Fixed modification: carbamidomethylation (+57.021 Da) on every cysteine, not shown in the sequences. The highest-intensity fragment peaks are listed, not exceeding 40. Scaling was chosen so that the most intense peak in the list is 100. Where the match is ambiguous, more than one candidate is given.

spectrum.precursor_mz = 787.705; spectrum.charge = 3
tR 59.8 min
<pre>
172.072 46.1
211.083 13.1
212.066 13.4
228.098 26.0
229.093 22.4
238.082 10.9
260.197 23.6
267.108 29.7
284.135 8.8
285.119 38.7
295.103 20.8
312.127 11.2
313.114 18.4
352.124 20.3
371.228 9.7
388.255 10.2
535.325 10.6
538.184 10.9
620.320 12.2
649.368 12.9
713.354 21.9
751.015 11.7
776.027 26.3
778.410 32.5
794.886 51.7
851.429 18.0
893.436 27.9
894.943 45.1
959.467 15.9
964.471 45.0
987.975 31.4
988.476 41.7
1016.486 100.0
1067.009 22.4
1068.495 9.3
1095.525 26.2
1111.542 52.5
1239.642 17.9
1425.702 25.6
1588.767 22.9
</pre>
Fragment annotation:
260.197,y2
388.255,y3
535.325,y4
649.368,y5
778.410,y6
893.436,y7
964.471,y8
1111.542,y9
1239.642,y10
620.320,y10++
1425.702,y12
713.354,y12++
1588.767,y13
794.886,y13++
851.429,y14++
894.943,y15++
959.467,y16++
987.975,y17++
1016.486,y18++
1067.009,y19++
1095.525,y20++
172.072,b2
229.093,b3
371.228,y3-NH3
211.083,b3-H2O
212.066,b3-NH3
312.127,b4-H2O
313.114,b4-NH3
988.476,y17++ isotope
Ranked matches:
- GNGTGGESIYGEKFADENFQLK [99%]
Modified residues: none; Calculated mass: 2360.0921 Da; Protein match: Peptidyl-prolyl cis-trans isomerase (Esi_0014_0052, D8LET8); Observed mass: 2360.093 Da; Order not fixed by the main ion series: G1-N2, G11-E12, L21-K22

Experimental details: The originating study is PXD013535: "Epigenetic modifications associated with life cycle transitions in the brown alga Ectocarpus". The sample material stems from Ectocarpus siliculosus. The protease here was trypsin. Fragmentation was carried out by HCD, with Q Exactive HF-X as the instrument.